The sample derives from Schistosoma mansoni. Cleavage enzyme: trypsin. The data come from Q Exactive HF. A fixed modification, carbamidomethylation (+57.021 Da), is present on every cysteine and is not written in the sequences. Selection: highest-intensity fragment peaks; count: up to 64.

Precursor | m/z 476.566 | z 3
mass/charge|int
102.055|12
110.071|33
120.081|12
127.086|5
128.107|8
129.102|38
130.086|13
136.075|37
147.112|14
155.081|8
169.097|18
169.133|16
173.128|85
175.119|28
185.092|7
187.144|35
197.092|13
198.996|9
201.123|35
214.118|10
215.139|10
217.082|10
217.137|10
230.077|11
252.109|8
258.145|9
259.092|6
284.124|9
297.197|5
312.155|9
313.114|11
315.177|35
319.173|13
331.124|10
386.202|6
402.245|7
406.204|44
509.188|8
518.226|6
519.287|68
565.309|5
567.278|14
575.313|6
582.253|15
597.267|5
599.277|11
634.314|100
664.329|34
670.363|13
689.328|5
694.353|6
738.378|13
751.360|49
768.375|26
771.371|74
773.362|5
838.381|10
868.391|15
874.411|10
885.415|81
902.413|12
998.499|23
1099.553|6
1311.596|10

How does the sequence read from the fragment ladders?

The neutral mass of the precursor (m/z 476.566, 3+) is 1426.676 Da.

y series, read from the C-terminus, starting from water plus a proton (19.018):
y1 175.119: +156.101 = R
y3 319.173: +144.054 = tentatively G + S, order unknown
y4 406.204: +87.031 = S
y5 519.287: +113.083 = L/I
y6 634.314: +115.027 = D
y7 771.371: +137.057 = H
y8 885.415: +114.044 = N
y9 998.499: +113.084 = L/I
y10 1099.553: +101.054 = T
From the last y ion up to MH+: 328.13 = residues not identified by this step

These singly charged ions give only part of the sequence: <328.13>TLNHDLS<144.054>R. L stands for leucine or isoleucine, which have the same mass.

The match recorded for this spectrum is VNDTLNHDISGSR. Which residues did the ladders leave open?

328.13: VND, 328.138 by calculation
144.054: GS, 144.053 by calculation
Total: 1426.680 Da calculated, 1426.676 Da from the precursor.

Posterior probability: 0.99
Peak labels: 175.119: y1 +R | 319.173: y3 +GS | 406.204: y4 +S | 519.287: y5 +I | 634.314: y6 +D | 771.371: y7 +H | 885.415: y8 +N | 998.499: y9 +L | 1099.553: y10 +T | 214.118: b2 +VN | 868.391: y8-NH3 | 599.277: y11-NH3 2+ | 1311.596: y12-NH3 | 197.092: b2-NH3 | 173.128: int(IS-CO) | 187.144: int(TL-CO) | 201.123: int(IS) | 215.139: int(TL) | 217.082: int(DT) | 230.077: int(ND) | 252.109: int(NH) | 258.145: int(ISG) | 313.114: int(NDT-H2O) | 331.124: int(NDT) | 110.071: immonium H